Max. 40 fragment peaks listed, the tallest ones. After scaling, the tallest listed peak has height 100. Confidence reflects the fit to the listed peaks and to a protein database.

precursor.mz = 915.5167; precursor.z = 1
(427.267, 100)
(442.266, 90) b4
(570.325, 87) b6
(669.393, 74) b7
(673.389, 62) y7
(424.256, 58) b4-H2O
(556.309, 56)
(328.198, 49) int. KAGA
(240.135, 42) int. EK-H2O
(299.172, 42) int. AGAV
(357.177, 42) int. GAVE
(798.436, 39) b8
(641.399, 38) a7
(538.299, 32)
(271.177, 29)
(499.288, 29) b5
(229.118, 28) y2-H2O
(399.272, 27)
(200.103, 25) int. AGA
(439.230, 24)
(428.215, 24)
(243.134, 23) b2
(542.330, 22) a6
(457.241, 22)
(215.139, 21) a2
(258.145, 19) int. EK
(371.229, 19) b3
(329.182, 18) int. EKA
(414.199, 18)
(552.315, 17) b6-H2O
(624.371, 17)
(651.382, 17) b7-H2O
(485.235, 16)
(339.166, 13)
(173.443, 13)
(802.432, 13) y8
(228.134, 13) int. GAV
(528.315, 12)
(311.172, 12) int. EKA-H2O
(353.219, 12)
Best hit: IEKAGAVEV
Estimated probability: 0.99
PTMs: none; Theoretical neutral mass: 914.5073 Da; Precursor mass error: +2.3 ppm; Explained intensity: 68%; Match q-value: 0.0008; Residues the ladder does not order: none

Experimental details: Origin (species): Homo sapiens. The peptides were analyzed without enzymatic digestion. Spectra were acquired on Orbitrap Fusion.